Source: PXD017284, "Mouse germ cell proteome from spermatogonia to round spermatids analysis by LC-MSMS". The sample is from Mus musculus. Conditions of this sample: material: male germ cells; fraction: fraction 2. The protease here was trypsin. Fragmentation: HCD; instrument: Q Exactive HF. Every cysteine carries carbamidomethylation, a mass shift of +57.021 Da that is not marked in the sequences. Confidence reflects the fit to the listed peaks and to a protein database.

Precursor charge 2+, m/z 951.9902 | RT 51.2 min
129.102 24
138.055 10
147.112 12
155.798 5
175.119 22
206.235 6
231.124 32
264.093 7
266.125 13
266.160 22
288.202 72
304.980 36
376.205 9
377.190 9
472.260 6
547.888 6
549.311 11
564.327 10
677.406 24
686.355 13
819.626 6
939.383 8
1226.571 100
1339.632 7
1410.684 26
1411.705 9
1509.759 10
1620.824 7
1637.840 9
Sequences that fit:
1. KHQVALPGQEEPWDIR [confident, 99%]
Modifications: none
Chemical formula: C85H131N25O25
Theoretical neutral mass: 1901.9748 Da
Mass error: -4.7 ppm
Bond coverage: 8 of 15
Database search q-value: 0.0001
Source protein: Ubiquitin-related modifier 1 (Urm1, Q9D2P4)
Position in protein: 24-39
Organism: Mus musculus
Neutral mass: 1901.966 Da
Order taken from the database: K1-H2, P7-E11, P12-D14
Fragment matches: 175.119 (y1), 266.125 (int HQ), 266.160 (b2), 288.202 (y2), 376.205 (b3-H2O), 377.190 (b3-NH3), 564.327 (b5), 677.406 (b6), 686.355 (y5), 1226.571 (y10), 1410.684 (y12), 1509.759 (y13), 1620.824 (y14-NH3), 1637.840 (y14)